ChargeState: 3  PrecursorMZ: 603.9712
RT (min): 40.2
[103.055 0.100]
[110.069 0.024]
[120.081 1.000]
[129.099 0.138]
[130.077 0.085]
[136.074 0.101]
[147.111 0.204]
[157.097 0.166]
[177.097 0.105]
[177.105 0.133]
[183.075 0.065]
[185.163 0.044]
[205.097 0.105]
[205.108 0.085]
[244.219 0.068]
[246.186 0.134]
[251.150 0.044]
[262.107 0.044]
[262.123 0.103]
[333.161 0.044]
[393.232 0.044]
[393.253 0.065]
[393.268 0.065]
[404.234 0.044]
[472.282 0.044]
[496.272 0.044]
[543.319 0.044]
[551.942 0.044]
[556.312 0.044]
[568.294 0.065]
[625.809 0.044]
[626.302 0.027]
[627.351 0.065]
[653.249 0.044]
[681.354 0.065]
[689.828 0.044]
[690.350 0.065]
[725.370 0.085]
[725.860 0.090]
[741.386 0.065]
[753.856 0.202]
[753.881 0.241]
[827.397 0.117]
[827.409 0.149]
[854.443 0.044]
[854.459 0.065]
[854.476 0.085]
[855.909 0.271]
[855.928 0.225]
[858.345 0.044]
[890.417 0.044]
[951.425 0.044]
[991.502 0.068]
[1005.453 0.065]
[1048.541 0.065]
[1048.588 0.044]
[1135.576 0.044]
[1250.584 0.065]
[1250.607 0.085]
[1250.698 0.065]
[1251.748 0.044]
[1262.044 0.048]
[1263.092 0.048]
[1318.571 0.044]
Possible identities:
* VGFGAQDSGHLNAYFVK (almost certain)
Modifications: none
Formula: C83H120N22O24
Theoretical neutral mass: 1808.8846 Da
Mass error: +4.0 ppm
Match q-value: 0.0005
Observed mass: 1808.892 Da
Residues whose order the peaks leave open: none
Fragment ions:
m/z 110.069: immonium H
m/z 120.081: immonium F
m/z 129.099: a2
m/z 136.074: immonium Y
m/z 147.111: y1
m/z 157.097: b2
m/z 177.105: internal-GF-28
m/z 205.097: internal-GF
m/z 246.186: y2
m/z 251.150: internal-HL
m/z 393.253: y3
m/z 496.272: y8^2
m/z 551.942: y15^3
m/z 556.312: y4
m/z 568.294: y10^2
m/z 625.809: y11^2
m/z 626.302: y11^2 iso1
m/z 627.351: y5
m/z 681.354: y12-17^2
m/z 689.828: y12^2
m/z 725.370: y13^2
m/z 725.860: y13^2 iso1
m/z 741.386: y6
m/z 753.881: y14^2
m/z 827.409: y15^2
m/z 854.476: y7
m/z 855.909: y16^2
m/z 991.502: y8
m/z 1048.541: y9
m/z 1135.576: y10
m/z 1250.607: y11

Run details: The sample comes from Vitis vinifera. Conditions of this sample: material: leaf apoplastic fluid; extract: apoplastic proteins, methanol/ammonium acetate precipitated, in-gel trypsin digest. Digest: trypsin. Mass spectrometer used: TripleTOF 6600.